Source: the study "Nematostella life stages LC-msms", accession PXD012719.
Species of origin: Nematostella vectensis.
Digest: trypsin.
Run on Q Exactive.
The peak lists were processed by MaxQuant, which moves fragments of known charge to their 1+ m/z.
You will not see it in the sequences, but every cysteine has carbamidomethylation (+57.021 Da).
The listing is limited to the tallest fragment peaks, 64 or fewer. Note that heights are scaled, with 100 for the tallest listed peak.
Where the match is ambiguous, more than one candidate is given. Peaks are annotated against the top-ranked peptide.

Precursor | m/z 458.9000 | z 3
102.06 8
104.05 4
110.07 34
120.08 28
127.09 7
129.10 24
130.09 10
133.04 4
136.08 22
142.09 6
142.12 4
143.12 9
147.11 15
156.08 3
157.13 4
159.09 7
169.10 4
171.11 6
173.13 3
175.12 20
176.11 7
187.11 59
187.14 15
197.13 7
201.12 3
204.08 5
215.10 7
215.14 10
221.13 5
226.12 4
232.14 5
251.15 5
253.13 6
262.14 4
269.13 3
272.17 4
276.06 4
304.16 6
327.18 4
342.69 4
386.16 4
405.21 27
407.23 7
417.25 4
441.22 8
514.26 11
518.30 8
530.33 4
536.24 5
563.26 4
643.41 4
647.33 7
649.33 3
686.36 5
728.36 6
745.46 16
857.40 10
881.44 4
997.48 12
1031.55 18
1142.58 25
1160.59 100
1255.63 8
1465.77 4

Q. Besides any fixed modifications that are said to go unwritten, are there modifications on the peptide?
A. No modifications to list.

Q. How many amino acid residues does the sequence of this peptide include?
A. 11 residues long.

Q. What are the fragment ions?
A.
ion	m/z
y1+	175.12
y2+	304.16
y3+	405.21
y4+	518.30
y5+	647.33
y8+	1031.55
y9+	1160.59
b2+	215.10
b6+	728.36
b7+	857.40
y9-H2O+	1142.58
a2+	187.11
internal LT-CO	187.14
internal LT-H2O	197.13
internal LT	215.14
internal ERLD	514.26
E immonium	102.06

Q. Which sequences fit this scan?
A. DVERLDELTER (99%)

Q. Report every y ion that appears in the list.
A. y1, y2, y3, y4, y5, y8 and y9.

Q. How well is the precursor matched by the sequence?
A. The calculated value is m/z 458.9002, and the resulting error is -0.4 ppm.